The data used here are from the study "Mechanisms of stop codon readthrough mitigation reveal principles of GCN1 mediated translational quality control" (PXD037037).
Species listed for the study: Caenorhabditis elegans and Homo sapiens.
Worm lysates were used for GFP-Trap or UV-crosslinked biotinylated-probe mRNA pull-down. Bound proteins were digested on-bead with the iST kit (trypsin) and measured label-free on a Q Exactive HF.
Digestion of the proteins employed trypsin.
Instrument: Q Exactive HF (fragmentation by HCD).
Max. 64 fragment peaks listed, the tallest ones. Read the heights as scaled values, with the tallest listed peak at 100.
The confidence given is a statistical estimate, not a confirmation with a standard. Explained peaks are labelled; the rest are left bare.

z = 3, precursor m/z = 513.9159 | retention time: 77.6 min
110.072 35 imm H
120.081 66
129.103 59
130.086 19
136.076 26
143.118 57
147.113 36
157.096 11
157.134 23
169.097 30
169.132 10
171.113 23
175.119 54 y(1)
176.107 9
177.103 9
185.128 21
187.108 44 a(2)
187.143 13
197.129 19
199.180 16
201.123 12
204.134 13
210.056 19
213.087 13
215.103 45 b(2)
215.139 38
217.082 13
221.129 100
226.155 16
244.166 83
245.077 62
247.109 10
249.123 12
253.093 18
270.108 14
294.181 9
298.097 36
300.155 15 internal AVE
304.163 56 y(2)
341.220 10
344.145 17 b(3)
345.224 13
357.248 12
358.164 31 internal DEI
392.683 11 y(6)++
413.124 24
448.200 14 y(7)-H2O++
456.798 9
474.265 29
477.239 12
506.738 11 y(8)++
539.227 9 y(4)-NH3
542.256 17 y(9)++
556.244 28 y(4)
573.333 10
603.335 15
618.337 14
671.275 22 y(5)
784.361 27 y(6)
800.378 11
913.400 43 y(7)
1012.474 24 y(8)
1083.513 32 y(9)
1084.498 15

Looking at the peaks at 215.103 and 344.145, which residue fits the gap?
The gap comes to 129.042. The residue that fits is glutamate (E), residue mass 129.043.

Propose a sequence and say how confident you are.
  VDEIAVELDHDER [99%]

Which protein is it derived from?
Multifunctional protein pyr-1 (pyr-1, Q18990, Caenorhabditis elegans), residues 2159 to 2171.

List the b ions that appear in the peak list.
b2 and b3.

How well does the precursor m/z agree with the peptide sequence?
The error is +3.0 ppm relative to the theoretical m/z of 513.9144.